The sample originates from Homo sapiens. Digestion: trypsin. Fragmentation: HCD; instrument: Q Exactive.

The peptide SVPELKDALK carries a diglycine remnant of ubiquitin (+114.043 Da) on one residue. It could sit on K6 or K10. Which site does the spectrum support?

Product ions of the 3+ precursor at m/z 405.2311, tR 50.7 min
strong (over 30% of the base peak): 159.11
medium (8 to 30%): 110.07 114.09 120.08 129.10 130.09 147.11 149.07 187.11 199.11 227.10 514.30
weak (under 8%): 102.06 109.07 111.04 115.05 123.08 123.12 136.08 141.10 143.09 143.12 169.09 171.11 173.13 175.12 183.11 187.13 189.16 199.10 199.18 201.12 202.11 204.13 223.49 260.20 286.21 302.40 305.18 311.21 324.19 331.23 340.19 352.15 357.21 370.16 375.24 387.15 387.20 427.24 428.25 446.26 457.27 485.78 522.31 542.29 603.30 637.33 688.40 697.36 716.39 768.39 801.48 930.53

Localization to K6 is in line with y1 at 147.11, y3 at 331.23 and y4 at 446.26; localization to K10 is not. K6 is the site: SVPELK[GG]DALK.

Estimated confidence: 0.99
Assigned peaks:
- 102.06: immonium E
- 129.10: y1-H2O
- 130.09: y1-NH3
- 147.11: y1
- 159.11: a2
- 187.11: b2
- 199.11: int(PE-CO)
- 227.10: int(PE)
- 260.20: y2
- 331.23: y3
- 340.19: int(PEL)
- 428.25: y4-H2O
- 446.26: y4
- 514.30: y8++
- 542.29: int(LK[GG]DA)
- 688.40: y5
- 697.36: int(PELK[GG]D)
- 768.39: int(PELK[GG]DA)
- 801.48: y6
- 930.53: y7